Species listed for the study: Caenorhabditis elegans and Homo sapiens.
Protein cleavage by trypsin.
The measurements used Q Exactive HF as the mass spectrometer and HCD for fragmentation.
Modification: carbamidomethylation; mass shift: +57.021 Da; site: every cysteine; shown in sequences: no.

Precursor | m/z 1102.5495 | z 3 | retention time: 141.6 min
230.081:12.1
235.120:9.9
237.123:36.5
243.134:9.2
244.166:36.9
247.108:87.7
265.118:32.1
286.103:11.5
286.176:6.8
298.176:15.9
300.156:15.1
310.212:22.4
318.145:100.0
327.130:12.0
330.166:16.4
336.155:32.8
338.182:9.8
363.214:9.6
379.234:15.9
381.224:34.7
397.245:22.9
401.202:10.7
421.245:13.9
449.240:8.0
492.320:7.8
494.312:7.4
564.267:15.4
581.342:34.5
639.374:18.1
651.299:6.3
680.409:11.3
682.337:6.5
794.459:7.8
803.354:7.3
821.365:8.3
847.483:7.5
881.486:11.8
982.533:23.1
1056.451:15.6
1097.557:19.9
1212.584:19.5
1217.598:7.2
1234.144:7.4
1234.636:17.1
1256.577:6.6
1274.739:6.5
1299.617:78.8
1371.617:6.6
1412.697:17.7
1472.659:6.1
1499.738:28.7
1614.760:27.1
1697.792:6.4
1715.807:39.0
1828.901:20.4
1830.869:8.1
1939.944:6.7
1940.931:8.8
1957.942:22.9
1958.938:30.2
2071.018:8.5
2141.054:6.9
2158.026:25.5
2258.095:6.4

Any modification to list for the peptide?
No modifications to list.

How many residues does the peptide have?
31 residues.

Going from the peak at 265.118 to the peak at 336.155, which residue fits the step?
The match is alanine (A): gap 71.037, residue mass 71.037.

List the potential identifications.
YTALDSTSPLVSIELTDSISDDTSNVSLHPK (prob. 0.99)

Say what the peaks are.
m/z 244.17: y2+
m/z 381.22: y3+
m/z 494.31: y4+
m/z 581.34: y5+
m/z 680.41: y6+
m/z 794.46: y7+
m/z 881.49: y8+
m/z 982.53: y9+
m/z 1097.56: y10+
m/z 1212.58: y11+
m/z 1299.62: y12+
m/z 1412.70: y13+
m/z 1499.74: y14+
m/z 1614.76: y15+
m/z 1715.81: y16+
m/z 1828.90: y17+
m/z 1957.94: y18+
m/z 2071.02: y19+
m/z 265.12: b2+
m/z 336.16: b3+
m/z 449.24: b4+
m/z 564.27: b5+
m/z 651.30: b6+
m/z 363.21: y3-H2O+
m/z 1697.79: y16-H2O+
m/z 247.11: b2-H2O+
m/z 318.15: b3-H2O+
m/z 821.37: b8-H2O+
m/z 1217.60: b12-H2O+
m/z 237.12: a2+
m/z 421.25: a4+
m/z 235.12: internal HP
m/z 243.13: internal IE
m/z 286.18: internal TAL
m/z 298.18: internal SPL
m/z 300.16: internal ALD
m/z 310.21: internal PLV
m/z 330.17: internal SIE
m/z 338.18: internal SLH
m/z 397.25: internal SPLV
m/z 401.20: internal TALD
m/z 639.37: internal PLVSIE
m/z 1958.94: y18+ M+1

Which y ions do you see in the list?
y2, y3, y4, y5, y6, y7, y8, y9, y10, y11, y12, y13, y14, y15, y16, y17, y18 and y19.

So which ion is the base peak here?
The peak at m/z 318.145 is assigned to b3-H2O+, which represents the first 3 residues (YTA), charge 1+ after loss of water.